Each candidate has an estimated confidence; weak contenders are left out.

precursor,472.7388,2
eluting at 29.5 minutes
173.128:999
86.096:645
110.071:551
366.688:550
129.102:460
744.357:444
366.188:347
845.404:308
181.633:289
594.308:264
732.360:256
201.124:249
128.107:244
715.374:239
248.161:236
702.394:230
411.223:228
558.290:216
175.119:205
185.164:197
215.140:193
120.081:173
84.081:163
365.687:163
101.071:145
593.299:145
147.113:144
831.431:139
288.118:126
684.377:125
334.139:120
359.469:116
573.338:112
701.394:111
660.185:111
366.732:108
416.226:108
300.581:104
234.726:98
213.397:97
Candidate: VTGEFYTK
Posterior probability: 99%
Molecular formula: C44H65N9O14
Share of listed intensity explained: 40%
Measured neutral mass: 943.463 Da
Order not fixed by the main ion series: G3-E4
Identified fragments:
ion	m/z
immonium K-NH3	84.081
immonium F	120.081
y1-H2O	129.102
y1	147.113
a2	173.128
b2	201.124
y2	248.161
internal TGE	288.118
internal GEF	334.139
y3	411.223
y4	558.290
y6	744.357
y7	845.404

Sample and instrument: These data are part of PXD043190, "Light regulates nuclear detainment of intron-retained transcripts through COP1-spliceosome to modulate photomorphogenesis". The analysed material came from Arabidopsis thaliana. Recorded for this sample: genotype: DCS2 overexpression (YFP tag); treatment: immunoprecipitation bait DCS2 (YFP tag). Digestion protease: trypsin. Instrument used: Orbitrap Fusion. Fragmentation used: HCD.